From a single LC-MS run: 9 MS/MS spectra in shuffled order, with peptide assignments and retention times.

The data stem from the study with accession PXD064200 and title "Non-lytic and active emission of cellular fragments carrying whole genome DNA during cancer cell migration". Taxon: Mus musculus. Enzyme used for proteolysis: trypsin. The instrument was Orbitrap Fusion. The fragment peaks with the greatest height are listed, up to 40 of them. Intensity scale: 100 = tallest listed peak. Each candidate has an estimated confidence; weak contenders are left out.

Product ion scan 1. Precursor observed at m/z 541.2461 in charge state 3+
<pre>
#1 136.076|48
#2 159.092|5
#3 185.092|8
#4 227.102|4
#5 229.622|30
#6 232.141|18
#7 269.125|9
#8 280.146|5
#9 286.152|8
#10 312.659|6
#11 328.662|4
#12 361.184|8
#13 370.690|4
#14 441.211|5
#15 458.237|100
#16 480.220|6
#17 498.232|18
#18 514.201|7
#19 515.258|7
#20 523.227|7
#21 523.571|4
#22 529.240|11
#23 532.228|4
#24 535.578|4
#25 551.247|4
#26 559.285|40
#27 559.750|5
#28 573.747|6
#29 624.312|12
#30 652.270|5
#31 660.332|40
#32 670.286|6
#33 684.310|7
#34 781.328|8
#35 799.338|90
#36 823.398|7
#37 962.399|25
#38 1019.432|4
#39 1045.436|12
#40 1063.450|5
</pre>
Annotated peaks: Imm-Y 136.076 | Imm-W 159.092 | internal-PE 227.102 | y4^2 229.622 | y2 232.141 | b2-NH3 269.125 | y5^2 280.146 | b2 286.152 | y3 361.184 | y4-NH3 441.211 | y4 458.237 | b4-H2O 480.220 | b4 498.232 | b8-H2O^2 523.227 | b8^2 532.228 | y5 559.285 | b9-H2O^2 573.747 | y6 660.332 | b5 684.310 | b6-H2O 781.328 | b6 799.338 | y7 823.398 | b7 962.399 | b8-H2O 1045.436 | b8 1063.450
Peptide call: ERPDWDYTTPEGR (confidence 99%)
Retention time: 68.6 min

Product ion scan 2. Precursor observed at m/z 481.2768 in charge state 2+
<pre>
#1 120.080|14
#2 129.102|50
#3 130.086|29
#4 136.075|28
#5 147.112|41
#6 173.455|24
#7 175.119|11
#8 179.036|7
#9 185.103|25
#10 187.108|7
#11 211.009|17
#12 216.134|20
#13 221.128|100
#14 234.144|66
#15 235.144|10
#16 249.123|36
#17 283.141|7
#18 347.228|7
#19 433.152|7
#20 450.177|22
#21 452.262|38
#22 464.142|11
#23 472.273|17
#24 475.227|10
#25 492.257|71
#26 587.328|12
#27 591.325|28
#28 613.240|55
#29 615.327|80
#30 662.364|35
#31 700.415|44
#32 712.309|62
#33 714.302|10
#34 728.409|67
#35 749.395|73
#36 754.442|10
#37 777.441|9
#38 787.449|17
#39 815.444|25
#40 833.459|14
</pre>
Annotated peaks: y1-H2O 129.102 | y1-NH3 130.086 | Imm-Y 136.075 | y1 147.112 | b1 185.103 | y2-H2O 216.134 | y2 234.144 | y3 347.228 | b4 452.262 | precursor-H2O^2 472.273 | a5 587.328 | b5 615.327 | a6 700.415 | b6 728.409 | y7 777.441 | a7 787.449 | b7 815.444
Peptide call: (fo)-RPVAYLSK (confidence 85%)
Retention time: 65.7 min

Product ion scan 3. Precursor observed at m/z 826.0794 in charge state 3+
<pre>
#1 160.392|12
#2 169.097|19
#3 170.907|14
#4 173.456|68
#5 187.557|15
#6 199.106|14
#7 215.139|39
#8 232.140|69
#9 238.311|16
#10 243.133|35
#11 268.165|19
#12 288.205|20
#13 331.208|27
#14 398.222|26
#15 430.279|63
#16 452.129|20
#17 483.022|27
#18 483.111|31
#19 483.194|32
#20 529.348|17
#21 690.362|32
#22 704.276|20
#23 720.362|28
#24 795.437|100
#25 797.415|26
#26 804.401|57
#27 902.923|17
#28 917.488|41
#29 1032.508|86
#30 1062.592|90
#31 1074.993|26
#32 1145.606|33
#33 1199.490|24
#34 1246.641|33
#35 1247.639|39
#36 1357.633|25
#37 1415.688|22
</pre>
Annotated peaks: internal-PT 199.106 | a2 215.139 | y2 232.140 | b2 243.133 | y3 331.208 | y4 430.279 | y5 529.348 | y6 690.362 | b8-H2O 797.415 | y7 804.401 | y8 917.488 | y9 1032.508 | y10 1145.606 | y11 1246.641 | y11 isotope 1247.639
Peptide call: IETSSPTVTEGQTLDLNC(cm)VVVGR (confidence 99%)
Retention time: 113.3 min

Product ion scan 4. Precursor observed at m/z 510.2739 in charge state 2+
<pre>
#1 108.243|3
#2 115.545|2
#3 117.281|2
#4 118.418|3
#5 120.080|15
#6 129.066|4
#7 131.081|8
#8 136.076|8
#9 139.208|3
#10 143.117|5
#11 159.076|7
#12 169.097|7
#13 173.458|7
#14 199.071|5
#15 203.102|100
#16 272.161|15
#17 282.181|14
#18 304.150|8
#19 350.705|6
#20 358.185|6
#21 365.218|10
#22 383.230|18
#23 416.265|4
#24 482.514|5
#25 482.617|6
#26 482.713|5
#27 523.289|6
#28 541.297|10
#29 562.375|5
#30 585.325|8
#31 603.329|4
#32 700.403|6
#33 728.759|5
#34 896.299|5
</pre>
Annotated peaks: a2 131.081 | Imm-Y 136.076 | b2 159.076 | internal-PA 169.097 | y2 203.102 | b3 272.161 | internal-PAL 282.181 | y3 304.150 | internal-PALT 383.230 | y6 585.325
Peptide call: SALYPALTPS (confidence 99%)
Retention time: 104.6 min

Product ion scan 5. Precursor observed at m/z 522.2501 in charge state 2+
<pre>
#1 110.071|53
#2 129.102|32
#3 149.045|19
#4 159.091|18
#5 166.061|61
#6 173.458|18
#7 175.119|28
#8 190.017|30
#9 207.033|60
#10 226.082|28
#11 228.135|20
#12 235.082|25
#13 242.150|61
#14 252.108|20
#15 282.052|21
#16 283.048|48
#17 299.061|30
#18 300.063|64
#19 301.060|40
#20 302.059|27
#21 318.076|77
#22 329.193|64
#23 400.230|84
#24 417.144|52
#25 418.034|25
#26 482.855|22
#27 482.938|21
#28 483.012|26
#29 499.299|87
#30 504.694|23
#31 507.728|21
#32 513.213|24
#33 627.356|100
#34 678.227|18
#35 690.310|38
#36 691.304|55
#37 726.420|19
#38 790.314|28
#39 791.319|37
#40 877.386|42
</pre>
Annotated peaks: y1 175.119 | b1 190.017 | b2-H2O 300.063 | b2 318.076 | y3 329.193 | y4 400.230 | b3 417.144 | y5 499.299 | y6 627.356 | y7 726.420
Peptide call: (fo)-C(cm)QVQVAPGR (confidence 90%)
Retention time: 70.9 min

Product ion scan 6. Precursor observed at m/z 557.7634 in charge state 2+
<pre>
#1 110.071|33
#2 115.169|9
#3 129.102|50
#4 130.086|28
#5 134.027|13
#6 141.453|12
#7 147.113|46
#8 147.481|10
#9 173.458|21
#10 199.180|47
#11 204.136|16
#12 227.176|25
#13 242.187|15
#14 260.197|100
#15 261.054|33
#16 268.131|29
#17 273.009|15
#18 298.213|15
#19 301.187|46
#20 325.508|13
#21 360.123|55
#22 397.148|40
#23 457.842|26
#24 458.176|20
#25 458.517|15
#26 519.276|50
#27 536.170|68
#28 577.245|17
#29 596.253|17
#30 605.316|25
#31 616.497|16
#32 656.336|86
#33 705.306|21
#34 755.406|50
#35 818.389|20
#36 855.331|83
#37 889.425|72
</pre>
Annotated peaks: Imm-H 110.071 | y1-H2O 129.102 | y1-NH3 130.086 | y1 147.113 | y2-H2O 242.187 | y2 260.197 | b2 261.054 | b3 360.123 | internal-HGSD 397.148 | y5 519.276 | b5 596.253 | y6 656.336 | y7 755.406 | b8 855.331
Peptide call: (fo)-AC(cm)VVHGSDLK (confidence 90%)
Retention time: 66.5 min

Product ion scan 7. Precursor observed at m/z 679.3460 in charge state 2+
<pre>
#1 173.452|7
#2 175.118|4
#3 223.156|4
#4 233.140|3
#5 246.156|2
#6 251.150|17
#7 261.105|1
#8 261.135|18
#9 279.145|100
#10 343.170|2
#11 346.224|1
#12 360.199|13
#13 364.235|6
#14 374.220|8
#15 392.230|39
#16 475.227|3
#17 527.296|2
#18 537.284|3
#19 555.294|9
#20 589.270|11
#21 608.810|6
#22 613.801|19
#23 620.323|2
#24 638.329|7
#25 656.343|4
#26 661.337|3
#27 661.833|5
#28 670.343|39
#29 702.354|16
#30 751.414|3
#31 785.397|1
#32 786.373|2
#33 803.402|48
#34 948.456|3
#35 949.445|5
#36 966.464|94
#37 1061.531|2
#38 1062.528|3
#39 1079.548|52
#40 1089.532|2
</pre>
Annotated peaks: y1 175.118 | y2 246.156 | a2 251.150 | b2-H2O 261.135 | b2 279.145 | y3-NH3 343.170 | y3 360.199 | a3 364.235 | b3-H2O 374.220 | b3 392.230 | y4 475.227 | a4 527.296 | b4-H2O 537.284 | b4 555.294 | y5 589.270 | y10^2 608.810 | b5-H2O 638.329 | b5 656.343 | precursor-H2O^2 670.343 | y6 702.354 | b6-H2O 751.414 | y7-H2O 785.397 | y7-NH3 786.373 | y7 803.402 | y8-H2O 948.456 | y8-NH3 949.445 | y8 966.464 | y9-H2O 1061.531 | y9-NH3 1062.528 | y9 1079.548
Peptide call: (fo)-IHLYTLNDNAR (confidence 90%)
Retention time: 98.6 min

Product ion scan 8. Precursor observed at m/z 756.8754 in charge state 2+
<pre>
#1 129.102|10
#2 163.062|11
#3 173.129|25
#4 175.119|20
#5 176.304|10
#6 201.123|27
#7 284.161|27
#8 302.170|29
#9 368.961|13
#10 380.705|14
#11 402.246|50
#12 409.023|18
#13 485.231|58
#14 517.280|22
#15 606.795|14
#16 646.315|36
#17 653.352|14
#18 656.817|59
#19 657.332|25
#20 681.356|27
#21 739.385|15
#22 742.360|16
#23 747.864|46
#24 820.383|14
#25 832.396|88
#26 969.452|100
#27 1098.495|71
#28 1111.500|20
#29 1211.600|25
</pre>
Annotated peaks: a2 173.129 | y1 175.119 | b2 201.123 | b3-H2O 284.161 | b3 302.170 | y3 402.246 | y7^2 485.231 | y5 646.315 | y10^2 656.817 | b6 681.356 | precursor-H2O^2 747.864 | y6 832.396 | y7 969.452 | y8 1098.495 | b9 1111.500
Peptide call: SLTLEHWEDVQR (confidence 99%)
Retention time: 85.3 min

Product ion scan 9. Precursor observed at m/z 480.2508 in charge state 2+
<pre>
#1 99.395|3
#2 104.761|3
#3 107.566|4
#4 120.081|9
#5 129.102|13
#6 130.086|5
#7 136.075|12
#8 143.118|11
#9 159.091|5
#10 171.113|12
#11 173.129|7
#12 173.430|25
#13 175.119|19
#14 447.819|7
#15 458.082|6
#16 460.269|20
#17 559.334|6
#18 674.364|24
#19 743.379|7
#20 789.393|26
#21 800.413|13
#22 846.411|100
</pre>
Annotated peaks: a2 143.118 | Imm-W 159.091 | b2 171.113 | y1 175.119 | y3 460.269 | y4 559.334 | y5 674.364 | y6 789.393 | y7 846.411
Peptide call: IGDS(fo)VWVR (confidence 90%)
Retention time: 82.2 min